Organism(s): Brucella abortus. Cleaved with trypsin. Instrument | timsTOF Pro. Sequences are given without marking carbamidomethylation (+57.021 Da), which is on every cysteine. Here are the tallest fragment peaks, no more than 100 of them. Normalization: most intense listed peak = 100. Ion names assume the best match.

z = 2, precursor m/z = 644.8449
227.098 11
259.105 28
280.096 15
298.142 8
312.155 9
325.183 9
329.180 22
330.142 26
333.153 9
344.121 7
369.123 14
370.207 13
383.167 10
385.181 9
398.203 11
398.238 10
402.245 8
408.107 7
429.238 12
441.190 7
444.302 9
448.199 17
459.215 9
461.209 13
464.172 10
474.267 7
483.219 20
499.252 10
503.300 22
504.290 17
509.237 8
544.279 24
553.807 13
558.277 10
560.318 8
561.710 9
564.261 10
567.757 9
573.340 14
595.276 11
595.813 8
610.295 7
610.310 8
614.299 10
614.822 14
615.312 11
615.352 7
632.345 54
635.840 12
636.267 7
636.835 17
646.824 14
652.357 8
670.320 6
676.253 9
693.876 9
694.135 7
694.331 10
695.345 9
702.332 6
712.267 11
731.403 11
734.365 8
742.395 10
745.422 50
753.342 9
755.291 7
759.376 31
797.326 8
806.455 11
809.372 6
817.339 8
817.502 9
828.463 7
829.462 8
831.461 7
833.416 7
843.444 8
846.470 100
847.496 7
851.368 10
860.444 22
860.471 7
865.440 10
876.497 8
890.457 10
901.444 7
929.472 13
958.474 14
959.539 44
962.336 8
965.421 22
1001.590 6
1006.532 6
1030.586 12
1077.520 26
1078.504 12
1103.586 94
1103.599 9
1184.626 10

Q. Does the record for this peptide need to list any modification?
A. No, none to report.

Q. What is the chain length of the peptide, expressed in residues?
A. Residue count: 13.

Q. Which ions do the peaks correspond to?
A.
- y5+, 503.300
- y6+ +E, 632.345
- y7+ +L, 745.422
- y8+ +T, 846.470
- y9+ +I, 959.539
- y10+ +A, 1030.586
- b3+ +NSG, 259.105
- b4+ +A, 330.142
- b6+ +IT, 544.279
- y4-NH3+, 429.238
- y6-NH3+, 615.312
- y8-H2O+, 828.463
- parent-H2O++, 635.840
- int. SGAI, 329.180

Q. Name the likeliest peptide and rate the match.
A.
1. NSGAITLEGISAR: confident, 99%
Probably mixed in: VSPEALQYINR (2+, m/z 645.34): y3+ 402.245, y6+ 806.455, y8+ 1006.532, y9+ 1103.586